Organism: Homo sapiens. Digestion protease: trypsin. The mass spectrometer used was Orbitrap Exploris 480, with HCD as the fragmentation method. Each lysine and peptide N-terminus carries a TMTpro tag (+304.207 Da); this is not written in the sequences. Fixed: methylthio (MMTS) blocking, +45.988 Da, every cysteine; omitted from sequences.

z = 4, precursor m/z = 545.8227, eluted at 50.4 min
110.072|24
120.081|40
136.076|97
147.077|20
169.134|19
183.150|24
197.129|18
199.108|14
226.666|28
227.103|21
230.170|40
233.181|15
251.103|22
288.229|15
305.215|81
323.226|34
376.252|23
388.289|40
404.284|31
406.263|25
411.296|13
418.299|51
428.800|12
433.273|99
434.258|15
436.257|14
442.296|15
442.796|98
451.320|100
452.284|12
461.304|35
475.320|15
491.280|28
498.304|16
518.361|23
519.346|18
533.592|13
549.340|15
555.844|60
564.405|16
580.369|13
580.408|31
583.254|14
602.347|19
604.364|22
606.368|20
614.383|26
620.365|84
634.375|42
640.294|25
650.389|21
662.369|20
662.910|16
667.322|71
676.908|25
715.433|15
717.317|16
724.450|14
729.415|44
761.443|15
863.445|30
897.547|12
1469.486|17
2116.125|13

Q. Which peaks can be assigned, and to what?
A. {"451.320": "y1", "614.383": "y2", "729.415": "y3", "452.284": "b1", "442.796": "b2^2", "555.844": "b4^2", "620.365": "b5^2", "676.908": "b6^2", "120.081": "imm. F", "136.076": "imm. Y", "305.215": "whole tag"}

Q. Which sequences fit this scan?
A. FKPEELVDYK
Assignment confidence: firm, 99%

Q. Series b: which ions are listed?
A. b1, b2, b4, b5 and b6.